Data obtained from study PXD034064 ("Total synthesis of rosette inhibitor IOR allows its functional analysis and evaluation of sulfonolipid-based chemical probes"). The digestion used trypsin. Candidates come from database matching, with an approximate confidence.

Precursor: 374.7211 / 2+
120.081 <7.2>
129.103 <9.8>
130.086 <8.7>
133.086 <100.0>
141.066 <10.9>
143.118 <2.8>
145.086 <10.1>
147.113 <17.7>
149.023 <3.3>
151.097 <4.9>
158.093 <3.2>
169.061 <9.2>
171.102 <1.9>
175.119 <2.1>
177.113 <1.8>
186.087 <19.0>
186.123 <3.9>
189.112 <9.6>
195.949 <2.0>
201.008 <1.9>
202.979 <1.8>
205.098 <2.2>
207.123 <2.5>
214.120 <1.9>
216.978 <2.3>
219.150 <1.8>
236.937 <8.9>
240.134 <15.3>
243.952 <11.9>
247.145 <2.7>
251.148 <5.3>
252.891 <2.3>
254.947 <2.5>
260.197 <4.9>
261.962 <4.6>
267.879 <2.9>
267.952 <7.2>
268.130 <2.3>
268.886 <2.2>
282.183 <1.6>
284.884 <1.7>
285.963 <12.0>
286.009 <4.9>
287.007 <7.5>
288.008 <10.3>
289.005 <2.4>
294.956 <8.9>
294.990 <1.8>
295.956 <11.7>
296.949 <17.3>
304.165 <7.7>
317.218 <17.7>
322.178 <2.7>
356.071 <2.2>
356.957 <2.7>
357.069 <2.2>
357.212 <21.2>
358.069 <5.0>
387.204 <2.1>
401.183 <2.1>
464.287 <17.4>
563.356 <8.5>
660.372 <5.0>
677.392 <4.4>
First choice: ANVFGLK
Confidence in the match: 99%
Mods: none
Calculated monoisotopic mass: 747.4279 Da
Precursor error: -0.4 ppm
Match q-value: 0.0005
From protein: E1 ubiquitin-activating enzyme (PTSG_07623, F2UHA7)
Position in protein: 731-737
Species: Salpingoeca rosetta
Annotation:
* 120.081 = Imm-F
* 129.103 = y1-H2O
* 130.086 = y1-NH3
* 147.113 = y1
* 158.093 = a2
* 169.061 = b2-NH3
* 186.087 = b2
* 260.197 = y2
* 268.130 = b3-NH3
* 282.183 = y5++
* 304.165 = int(VFG)
* 317.218 = y3
* 464.287 = y4
* 563.356 = y5
* 660.372 = y6-NH3
* 677.392 = y6